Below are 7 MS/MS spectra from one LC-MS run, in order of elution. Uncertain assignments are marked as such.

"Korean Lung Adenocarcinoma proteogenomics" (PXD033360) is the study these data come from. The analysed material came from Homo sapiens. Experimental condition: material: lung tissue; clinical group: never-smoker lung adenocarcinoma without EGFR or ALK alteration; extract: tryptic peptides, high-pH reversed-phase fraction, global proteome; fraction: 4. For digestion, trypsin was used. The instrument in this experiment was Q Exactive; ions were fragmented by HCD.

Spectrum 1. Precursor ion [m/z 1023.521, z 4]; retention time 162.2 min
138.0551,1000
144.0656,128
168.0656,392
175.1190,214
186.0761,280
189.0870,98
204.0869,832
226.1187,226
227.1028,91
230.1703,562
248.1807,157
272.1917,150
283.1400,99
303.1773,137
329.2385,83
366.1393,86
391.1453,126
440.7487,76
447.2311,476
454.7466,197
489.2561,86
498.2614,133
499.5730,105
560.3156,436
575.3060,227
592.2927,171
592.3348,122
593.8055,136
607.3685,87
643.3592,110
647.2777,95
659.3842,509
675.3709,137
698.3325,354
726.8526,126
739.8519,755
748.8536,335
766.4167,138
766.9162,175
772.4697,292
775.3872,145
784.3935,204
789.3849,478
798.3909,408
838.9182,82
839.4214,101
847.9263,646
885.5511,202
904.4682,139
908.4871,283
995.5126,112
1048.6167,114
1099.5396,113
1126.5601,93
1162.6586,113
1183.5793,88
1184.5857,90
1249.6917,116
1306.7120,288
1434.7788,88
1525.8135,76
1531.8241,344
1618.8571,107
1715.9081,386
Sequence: (+229.16)-VMDM(+15.99)LHSMGPDTVVITSSDLPSPQGSNYLIVLGSQR picked at isotope +1 (prob. 60%) / (+229.16)-VMDMLHSM(+15.99)GPDTVVITSSDLPSPQGSNYLIVLGSQR picked at isotope +1 (prob. 20%)
The doubt is over which residue is modified.
Ions assigned (best match):
138.0551,1000 <unassigned>
144.0656,128 <unassigned>
168.0656,392 <unassigned>
175.1190,214 <y1>
186.0761,280 <unassigned>
189.0870,98 <unassigned>
204.0869,832 <unassigned>
226.1187,226 <unassigned>
227.1028,91 <unassigned>
230.1703,562 <tag ion>
248.1807,157 <unassigned>
272.1917,150 <unassigned>
283.1400,99 <int PQG>
303.1773,137 <y2>
329.2385,83 <b1>
366.1393,86 <unassigned>
391.1453,126 <int TSSD>
440.7487,76 <unassigned>
447.2311,476 <y4>
454.7466,197 <unassigned>
489.2561,86 <unassigned>
498.2614,133 <unassigned>
499.5730,105 <unassigned>
560.3156,436 <y5>
575.3060,227 <b3>
592.2927,171 <unassigned>
592.3348,122 <unassigned>
593.8055,136 <unassigned>
607.3685,87 <unassigned>
643.3592,110 <unassigned>
647.2777,95 <int PQGSNY>
659.3842,509 <y6>
675.3709,137 <unassigned>
698.3325,354 <unassigned>
726.8526,126 <unassigned>
739.8519,755 <unassigned>
748.8536,335 <unassigned>
766.4167,138 <y14(2+)>
766.9162,175 <y14(2+) isotope>
772.4697,292 <y7>
775.3872,145 <unassigned>
784.3935,204 <unassigned>
789.3849,478 <unassigned>
798.3909,408 <unassigned>
838.9182,82 <unassigned>
839.4214,101 <unassigned>
847.9263,646 <unassigned>
885.5511,202 <y8>
904.4682,139 <unassigned>
908.4871,283 <b6-64>
995.5126,112 <b7-64>
1048.6167,114 <y9>
1099.5396,113 <unassigned>
1126.5601,93 <b8-64>
1162.6586,113 <y10>
1183.5793,88 <b9-64>
1184.5857,90 <b9-64 isotope>
1249.6917,116 <y11>
1306.7120,288 <y12>
1434.7788,88 <y13>
1525.8135,76 <unassigned>
1531.8241,344 <y14>
1618.8571,107 <y15>
1715.9081,386 <y16>

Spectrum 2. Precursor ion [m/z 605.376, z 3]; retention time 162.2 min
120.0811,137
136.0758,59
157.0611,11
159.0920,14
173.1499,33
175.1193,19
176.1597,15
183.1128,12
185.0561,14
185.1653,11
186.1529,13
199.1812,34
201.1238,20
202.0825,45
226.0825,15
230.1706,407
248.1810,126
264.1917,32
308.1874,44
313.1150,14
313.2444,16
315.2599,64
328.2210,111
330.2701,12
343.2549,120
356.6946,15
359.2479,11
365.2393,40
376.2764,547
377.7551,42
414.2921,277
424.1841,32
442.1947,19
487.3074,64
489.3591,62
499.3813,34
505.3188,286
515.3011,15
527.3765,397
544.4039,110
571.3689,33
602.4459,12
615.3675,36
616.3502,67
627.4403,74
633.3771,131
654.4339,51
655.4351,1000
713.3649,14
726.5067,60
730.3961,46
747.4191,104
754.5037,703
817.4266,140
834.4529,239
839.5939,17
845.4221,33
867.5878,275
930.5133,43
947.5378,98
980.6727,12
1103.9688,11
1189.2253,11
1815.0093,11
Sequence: (+229.16)-IALQVLISNQEK(+229.16) (prob. 99%)
Ions assigned:
120.0811,137 <unassigned>
136.0758,59 <unassigned>
157.0611,11 <unassigned>
159.0920,14 <unassigned>
173.1499,33 <unassigned>
175.1193,19 <unassigned>
176.1597,15 <unassigned>
183.1128,12 <int IS-18>
185.0561,14 <unassigned>
185.1653,11 <unassigned>
186.1529,13 <unassigned>
199.1812,34 <unassigned>
201.1238,20 <int IS>
202.0825,45 <int SN>
226.0825,15 <unassigned>
230.1706,407 <tag ion>
248.1810,126 <unassigned>
264.1917,32 <unassigned>
308.1874,44 <y3-18(2+)>
313.1150,14 <unassigned>
313.2444,16 <unassigned>
315.2599,64 <a1>
328.2210,111 <unassigned>
330.2701,12 <unassigned>
343.2549,120 <b1>
356.6946,15 <unassigned>
359.2479,11 <y1-17>
365.2393,40 <unassigned>
376.2764,547 <y1>
377.7551,42 <unassigned>
414.2921,277 <b2>
424.1841,32 <unassigned>
442.1947,19 <unassigned>
487.3074,64 <y2-18>
489.3591,62 <unassigned>
499.3813,34 <a3>
505.3188,286 <y2>
515.3011,15 <unassigned>
527.3765,397 <b3>
544.4039,110 <unassigned>
571.3689,33 <unassigned>
602.4459,12 <unassigned>
615.3675,36 <y3-18>
616.3502,67 <y3-17>
627.4403,74 <a4>
633.3771,131 <y3>
654.4339,51 <unassigned>
655.4351,1000 <b4>
713.3649,14 <unassigned>
726.5067,60 <a5>
730.3961,46 <y4-17>
747.4191,104 <y4>
754.5037,703 <b5>
817.4266,140 <y5-17>
834.4529,239 <y5>
839.5939,17 <a6>
845.4221,33 <unassigned>
867.5878,275 <b6>
930.5133,43 <y6-17>
947.5378,98 <y6>
980.6727,12 <b7>
1103.9688,11 <unassigned>
1189.2253,11 <unassigned>
1815.0093,11 <unassigned>

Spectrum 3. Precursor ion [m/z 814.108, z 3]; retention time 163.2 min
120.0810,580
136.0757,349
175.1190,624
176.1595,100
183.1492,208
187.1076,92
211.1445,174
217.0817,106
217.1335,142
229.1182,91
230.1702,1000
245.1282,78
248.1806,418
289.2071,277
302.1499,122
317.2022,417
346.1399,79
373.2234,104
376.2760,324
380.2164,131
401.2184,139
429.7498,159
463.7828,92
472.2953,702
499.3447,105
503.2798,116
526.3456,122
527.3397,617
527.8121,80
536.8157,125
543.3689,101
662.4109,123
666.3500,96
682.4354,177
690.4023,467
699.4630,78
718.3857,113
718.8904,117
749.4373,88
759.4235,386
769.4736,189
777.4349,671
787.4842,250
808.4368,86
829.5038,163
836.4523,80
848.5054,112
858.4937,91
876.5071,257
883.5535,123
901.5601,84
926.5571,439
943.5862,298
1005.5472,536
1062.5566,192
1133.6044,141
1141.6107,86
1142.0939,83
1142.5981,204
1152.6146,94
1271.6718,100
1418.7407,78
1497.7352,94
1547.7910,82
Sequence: (+229.16)-SPLYSVEFSEEPFGVIVRR (prob. 99%)
Ions assigned:
120.0810,580 <imm. F>
136.0757,349 <imm. Y>
175.1190,624 <y1>
176.1595,100 <unassigned>
183.1492,208 <int PL-28>
187.1076,92 <int SV>
211.1445,174 <int PL>
217.0817,106 <int SE>
217.1335,142 <int PF-28>
229.1182,91 <int VE>
230.1702,1000 <tag ion>
245.1282,78 <int PF>
248.1806,418 <unassigned>
289.2071,277 <a1>
302.1499,122 <int PFG>
317.2022,417 <b1>
346.1399,79 <unassigned>
373.2234,104 <unassigned>
376.2760,324 <unassigned>
380.2164,131 <unassigned>
401.2184,139 <int PFGV>
429.7498,159 <unassigned>
463.7828,92 <y8-17(2+)>
472.2953,702 <y8(2+)>
499.3447,105 <a3>
503.2798,116 <unassigned>
526.3456,122 <y4-17>
527.3397,617 <b3>
527.8121,80 <y9-18(2+)>
536.8157,125 <y9(2+)>
543.3689,101 <y4>
662.4109,123 <a4>
666.3500,96 <unassigned>
682.4354,177 <y6-17>
690.4023,467 <b4>
699.4630,78 <y6>
718.3857,113 <y12(2+)>
718.8904,117 <y12(2+) isotope>
749.4373,88 <a5>
759.4235,386 <b5-18>
769.4736,189 <unassigned>
777.4349,671 <b5>
787.4842,250 <unassigned>
808.4368,86 <p-17(3+)>
829.5038,163 <y7-17>
836.4523,80 <unassigned>
848.5054,112 <a6>
858.4937,91 <b6-18>
876.5071,257 <b6>
883.5535,123 <unassigned>
901.5601,84 <unassigned>
926.5571,439 <y8-17>
943.5862,298 <y8>
1005.5472,536 <b7>
1062.5566,192 <y18(2+)>
1133.6044,141 <b18(2+)>
1141.6107,86 <unassigned>
1142.0939,83 <unassigned>
1142.5981,204 <unassigned>
1152.6146,94 <b8>
1271.6718,100 <y11-17>
1418.7407,78 <y12-17>
1497.7352,94 <b11>
1547.7910,82 <y13-17>

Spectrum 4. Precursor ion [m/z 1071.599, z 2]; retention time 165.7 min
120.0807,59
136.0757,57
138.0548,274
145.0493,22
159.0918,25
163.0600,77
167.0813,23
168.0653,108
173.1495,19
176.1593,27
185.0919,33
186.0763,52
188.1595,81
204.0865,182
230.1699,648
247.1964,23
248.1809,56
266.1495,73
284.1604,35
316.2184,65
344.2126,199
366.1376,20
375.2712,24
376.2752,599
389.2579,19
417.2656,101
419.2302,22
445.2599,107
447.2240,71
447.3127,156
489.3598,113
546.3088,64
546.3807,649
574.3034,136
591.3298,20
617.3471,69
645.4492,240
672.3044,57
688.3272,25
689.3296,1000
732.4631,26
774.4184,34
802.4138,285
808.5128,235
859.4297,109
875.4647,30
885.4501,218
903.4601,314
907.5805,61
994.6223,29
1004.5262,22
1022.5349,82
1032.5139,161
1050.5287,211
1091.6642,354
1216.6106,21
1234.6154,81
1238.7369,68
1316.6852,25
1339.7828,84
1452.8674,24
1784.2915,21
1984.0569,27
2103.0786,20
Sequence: (+229.16)-NTEDITFPSVYVGLK(+229.16) picked at isotope +1 (prob. 99%)
Ions assigned:
120.0807,59 <imm. F>
136.0757,57 <imm. Y>
138.0548,274 <unassigned>
145.0493,22 <unassigned>
159.0918,25 <unassigned>
163.0600,77 <unassigned>
167.0813,23 <int PS-18>
168.0653,108 <unassigned>
173.1495,19 <unassigned>
176.1593,27 <unassigned>
185.0919,33 <int PS>
186.0763,52 <unassigned>
188.1595,81 <unassigned>
204.0865,182 <unassigned>
230.1699,648 <tag ion>
247.1964,23 <unassigned>
248.1809,56 <unassigned>
266.1495,73 <int PSV-18>
284.1604,35 <int PSV>
316.2184,65 <a1>
344.2126,199 <b1>
366.1376,20 <unassigned>
375.2712,24 <unassigned>
376.2752,599 <y1>
389.2579,19 <unassigned>
417.2656,101 <a2>
419.2302,22 <int VYVG>
445.2599,107 <b2>
447.2240,71 <int PSVY>
447.3127,156 <unassigned>
489.3598,113 <y2>
546.3088,64 <a3>
546.3807,649 <y3>
574.3034,136 <b3>
591.3298,20 <unassigned>
617.3471,69 <unassigned>
645.4492,240 <y4>
672.3044,57 <b4-17>
688.3272,25 <unassigned>
689.3296,1000 <b4>
732.4631,26 <unassigned>
774.4184,34 <a5>
802.4138,285 <b5>
808.5128,235 <y5>
859.4297,109 <unassigned>
875.4647,30 <a6>
885.4501,218 <b6-18>
903.4601,314 <b6>
907.5805,61 <y6>
994.6223,29 <unassigned>
1004.5262,22 <unassigned>
1022.5349,82 <a7>
1032.5139,161 <b7-18>
1050.5287,211 <b7>
1091.6642,354 <y8>
1216.6106,21 <b9-18>
1234.6154,81 <b9>
1238.7369,68 <y9>
1316.6852,25 <unassigned>
1339.7828,84 <y10>
1452.8674,24 <y11>
1784.2915,21 <unassigned>
1984.0569,27 <unassigned>
2103.0786,20 <unassigned>

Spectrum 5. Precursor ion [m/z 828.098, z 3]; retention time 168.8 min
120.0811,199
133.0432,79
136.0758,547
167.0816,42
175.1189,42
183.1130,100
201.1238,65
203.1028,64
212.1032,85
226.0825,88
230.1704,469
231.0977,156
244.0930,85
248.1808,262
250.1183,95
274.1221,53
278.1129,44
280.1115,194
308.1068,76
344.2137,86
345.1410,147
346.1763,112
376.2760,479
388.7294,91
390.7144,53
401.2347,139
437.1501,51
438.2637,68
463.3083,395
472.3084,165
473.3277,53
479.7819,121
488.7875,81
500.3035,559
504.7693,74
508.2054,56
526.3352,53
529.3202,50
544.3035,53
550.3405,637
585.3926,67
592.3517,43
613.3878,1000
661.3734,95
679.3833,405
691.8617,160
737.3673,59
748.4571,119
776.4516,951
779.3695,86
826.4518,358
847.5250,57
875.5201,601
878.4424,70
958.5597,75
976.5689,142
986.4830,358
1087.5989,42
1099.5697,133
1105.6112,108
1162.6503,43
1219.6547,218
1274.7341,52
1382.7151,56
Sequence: (+229.16)-NGVLYVTENYLC(+57.02)FESSK(+229.16) picked at isotope +1 (prob. 99%)
Ions assigned:
120.0811,199 <imm. F>
133.0432,79 <imm. C(cam)>
136.0758,547 <imm. Y>
167.0816,42 <unassigned>
175.1189,42 <unassigned>
183.1130,100 <int VT-18>
201.1238,65 <int VT>
203.1028,64 <int TE-28>
212.1032,85 <unassigned>
226.0825,88 <int EN-18>
230.1704,469 <tag ion>
231.0977,156 <int TE>
244.0930,85 <int EN>
248.1808,262 <unassigned>
250.1183,95 <int NY-28>
274.1221,53 <int LC(+57.02)>
278.1129,44 <int NY>
280.1115,194 <int C(+57.02)F-28>
308.1068,76 <int C(+57.02)F>
344.2137,86 <b1>
345.1410,147 <int TEN>
346.1763,112 <unassigned>
376.2760,479 <y1>
388.7294,91 <unassigned>
390.7144,53 <unassigned>
401.2347,139 <b2>
437.1501,51 <int C(+57.02)FE>
438.2637,68 <unassigned>
463.3083,395 <y2>
472.3084,165 <a3>
473.3277,53 <unassigned>
479.7819,121 <unassigned>
488.7875,81 <unassigned>
500.3035,559 <b3>
504.7693,74 <unassigned>
508.2054,56 <int TENY>
526.3352,53 <unassigned>
529.3202,50 <unassigned>
544.3035,53 <unassigned>
550.3405,637 <y3>
585.3926,67 <a4>
592.3517,43 <unassigned>
613.3878,1000 <b4>
661.3734,95 <y4-18>
679.3833,405 <y4>
691.8617,160 <unassigned>
737.3673,59 <unassigned>
748.4571,119 <a5>
776.4516,951 <b5>
779.3695,86 <unassigned>
826.4518,358 <y5>
847.5250,57 <a6>
875.5201,601 <b6>
878.4424,70 <unassigned>
958.5597,75 <b7-18>
976.5689,142 <b7>
986.4830,358 <y6>
1087.5989,42 <b8-18>
1099.5697,133 <y7>
1105.6112,108 <b8>
1162.6503,43 <unassigned>
1219.6547,218 <b9>
1274.7341,52 <unassigned>
1382.7151,56 <b10>

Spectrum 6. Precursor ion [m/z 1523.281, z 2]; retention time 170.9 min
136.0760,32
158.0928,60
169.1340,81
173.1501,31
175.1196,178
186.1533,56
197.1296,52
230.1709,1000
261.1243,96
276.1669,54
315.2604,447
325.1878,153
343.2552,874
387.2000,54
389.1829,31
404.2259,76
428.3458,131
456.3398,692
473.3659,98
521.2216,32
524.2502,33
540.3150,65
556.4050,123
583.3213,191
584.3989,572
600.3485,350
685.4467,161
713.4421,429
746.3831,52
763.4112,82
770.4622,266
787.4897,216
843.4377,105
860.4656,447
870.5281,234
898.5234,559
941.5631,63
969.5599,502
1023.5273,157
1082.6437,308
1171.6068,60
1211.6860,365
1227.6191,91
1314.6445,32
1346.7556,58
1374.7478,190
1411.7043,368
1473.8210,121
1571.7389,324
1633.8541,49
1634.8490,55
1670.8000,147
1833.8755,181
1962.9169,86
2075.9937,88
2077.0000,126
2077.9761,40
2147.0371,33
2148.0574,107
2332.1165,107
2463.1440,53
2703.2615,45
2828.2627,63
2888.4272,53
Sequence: (+229.16)-LLQEGQALEYVC(+57.02)PSGFYPYPVQTR picked at isotope +1 (prob. 99%)
Ions assigned:
136.0760,32 <imm. Y>
158.0928,60 <y1-17>
169.1340,81 <int PV-28>
173.1501,31 <unassigned>
175.1196,178 <y1>
186.1533,56 <unassigned>
197.1296,52 <int PV>
230.1709,1000 <tag ion>
261.1243,96 <int YP>
276.1669,54 <y2>
315.2604,447 <a1>
325.1878,153 <int PVQ>
343.2552,874 <b1>
387.2000,54 <y3-17>
389.1829,31 <int PSGF>
404.2259,76 <y3>
428.3458,131 <a2>
456.3398,692 <b2>
473.3659,98 <unassigned>
521.2216,32 <unassigned>
524.2502,33 <unassigned>
540.3150,65 <unassigned>
556.4050,123 <a3>
583.3213,191 <y5-17>
584.3989,572 <b3>
600.3485,350 <y5>
685.4467,161 <a4>
713.4421,429 <b4>
746.3831,52 <y6-17>
763.4112,82 <y6>
770.4622,266 <b5>
787.4897,216 <unassigned>
843.4377,105 <y7-17>
860.4656,447 <y7>
870.5281,234 <a6>
898.5234,559 <b6>
941.5631,63 <a7>
969.5599,502 <b7>
1023.5273,157 <y8>
1082.6437,308 <b8>
1171.6068,60 <unassigned>
1211.6860,365 <b9>
1227.6191,91 <y10>
1314.6445,32 <y11>
1346.7556,58 <a10>
1374.7478,190 <b10>
1411.7043,368 <y12>
1473.8210,121 <b11>
1571.7389,324 <y13>
1633.8541,49 <b12>
1634.8490,55 <b12 isotope>
1670.8000,147 <y14>
1833.8755,181 <y15>
1962.9169,86 <y16>
2075.9937,88 <y17>
2077.0000,126 <y17 isotope>
2077.9761,40 <unassigned>
2147.0371,33 <y18>
2148.0574,107 <y18 isotope>
2332.1165,107 <y20>
2463.1440,53 <unassigned>
2703.2615,45 <unassigned>
2828.2627,63 <unassigned>
2888.4272,53 <unassigned>

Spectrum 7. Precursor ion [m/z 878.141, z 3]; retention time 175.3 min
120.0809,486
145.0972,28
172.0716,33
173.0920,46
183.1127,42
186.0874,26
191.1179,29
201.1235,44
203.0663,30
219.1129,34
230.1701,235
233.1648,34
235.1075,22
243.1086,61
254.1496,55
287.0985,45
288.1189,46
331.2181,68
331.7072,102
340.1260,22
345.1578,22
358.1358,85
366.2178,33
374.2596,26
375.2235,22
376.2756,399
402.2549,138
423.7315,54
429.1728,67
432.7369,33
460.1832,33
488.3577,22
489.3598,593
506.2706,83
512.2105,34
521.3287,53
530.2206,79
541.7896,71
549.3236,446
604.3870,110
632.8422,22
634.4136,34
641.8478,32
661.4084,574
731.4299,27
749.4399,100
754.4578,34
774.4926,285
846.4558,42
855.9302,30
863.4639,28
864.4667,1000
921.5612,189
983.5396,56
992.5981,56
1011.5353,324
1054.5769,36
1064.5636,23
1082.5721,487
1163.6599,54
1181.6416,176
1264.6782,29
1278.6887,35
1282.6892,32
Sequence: (+229.16)-TAFISDFAVTADGNAFIGDIK(+229.16) picked at isotope +1 (prob. 99%)
Ions assigned:
120.0809,486 <imm. F>
145.0972,28 <int TA-28>
172.0716,33 <int GN>
173.0920,46 <int TA>
183.1127,42 <int IS-18>
186.0874,26 <int NA>
191.1179,29 <int AF-28>
201.1235,44 <int IS>
203.0663,30 <int SD>
219.1129,34 <int AF>
230.1701,235 <tag ion>
233.1648,34 <unassigned>
235.1075,22 <unassigned>
243.1086,61 <int GNA>
254.1496,55 <unassigned>
287.0985,45 <int DGN>
288.1189,46 <int TAD>
331.2181,68 <b1>
331.7072,102 <unassigned>
340.1260,22 <unassigned>
345.1578,22 <unassigned>
358.1358,85 <int ADGN>
366.2178,33 <unassigned>
374.2596,26 <a2>
375.2235,22 <unassigned>
376.2756,399 <y1>
402.2549,138 <b2>
423.7315,54 <unassigned>
429.1728,67 <unassigned>
432.7369,33 <unassigned>
460.1832,33 <unassigned>
488.3577,22 <unassigned>
489.3598,593 <y2>
506.2706,83 <unassigned>
512.2105,34 <unassigned>
521.3287,53 <a3>
530.2206,79 <unassigned>
541.7896,71 <unassigned>
549.3236,446 <b3>
604.3870,110 <y3>
632.8422,22 <unassigned>
634.4136,34 <unassigned>
641.8478,32 <unassigned>
661.4084,574 <y4>
731.4299,27 <b5-18>
749.4399,100 <b5>
754.4578,34 <unassigned>
774.4926,285 <y5>
846.4558,42 <b6-18>
855.9302,30 <unassigned>
863.4639,28 <unassigned>
864.4667,1000 <b6>
921.5612,189 <y6>
983.5396,56 <a7>
992.5981,56 <y7>
1011.5353,324 <b7>
1054.5769,36 <a8>
1064.5636,23 <b8-18>
1082.5721,487 <b8>
1163.6599,54 <y9>
1181.6416,176 <b9>
1264.6782,29 <b10-18>
1278.6887,35 <y10>
1282.6892,32 <b10>